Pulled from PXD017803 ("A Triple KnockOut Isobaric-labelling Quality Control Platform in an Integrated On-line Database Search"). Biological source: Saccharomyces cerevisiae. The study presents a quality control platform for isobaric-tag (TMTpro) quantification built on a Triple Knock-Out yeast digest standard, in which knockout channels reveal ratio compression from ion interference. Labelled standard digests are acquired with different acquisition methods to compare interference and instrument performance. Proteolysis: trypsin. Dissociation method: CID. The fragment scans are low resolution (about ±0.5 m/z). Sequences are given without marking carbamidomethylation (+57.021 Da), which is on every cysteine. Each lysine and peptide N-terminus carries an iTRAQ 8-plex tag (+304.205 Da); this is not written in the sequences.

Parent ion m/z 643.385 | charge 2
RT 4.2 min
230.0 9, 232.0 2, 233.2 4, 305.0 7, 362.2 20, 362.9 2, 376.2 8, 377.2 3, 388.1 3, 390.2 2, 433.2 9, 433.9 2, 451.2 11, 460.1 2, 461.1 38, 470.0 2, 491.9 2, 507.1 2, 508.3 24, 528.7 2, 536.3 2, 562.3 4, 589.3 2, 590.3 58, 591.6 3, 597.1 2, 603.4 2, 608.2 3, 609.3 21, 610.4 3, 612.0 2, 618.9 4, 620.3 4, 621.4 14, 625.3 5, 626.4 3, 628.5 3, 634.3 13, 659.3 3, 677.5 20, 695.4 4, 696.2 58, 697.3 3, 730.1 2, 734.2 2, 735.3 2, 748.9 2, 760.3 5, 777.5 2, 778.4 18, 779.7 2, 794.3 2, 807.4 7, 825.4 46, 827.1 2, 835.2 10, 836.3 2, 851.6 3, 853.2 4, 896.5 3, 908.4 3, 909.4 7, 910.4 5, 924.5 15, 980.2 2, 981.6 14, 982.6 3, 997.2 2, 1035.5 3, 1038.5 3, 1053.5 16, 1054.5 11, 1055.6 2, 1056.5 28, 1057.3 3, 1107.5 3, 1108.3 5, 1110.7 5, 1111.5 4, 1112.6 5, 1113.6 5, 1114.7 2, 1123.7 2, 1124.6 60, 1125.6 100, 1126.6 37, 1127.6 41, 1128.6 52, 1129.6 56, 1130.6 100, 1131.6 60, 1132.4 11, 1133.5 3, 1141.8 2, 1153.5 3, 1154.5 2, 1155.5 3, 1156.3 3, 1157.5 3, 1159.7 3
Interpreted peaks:
y1	451.2
y2	508.3
y3	609.3
y4	696.2
y5	825.4
y6	924.5
b1	362.2
b2	461.1
b3	590.3
b4	677.5
b5	778.4
b6	835.2
b4-H2O	659.3
b5-H2O	760.3
a3	562.3
a2 or y1-H2O	433.2
parent-H2O^2	634.3
y3 13C	610.4
y4 13C	697.3
b6 13C	836.3
Interpretation: GVESTGK
Est. probability: 0.99
Chemical formula: C41[13C]14H96N14[15N]2O18
Taxon: Saccharomyces cerevisiae
Precursor neutral mass: 1284.755 Da
Residues whose order the peaks leave open: none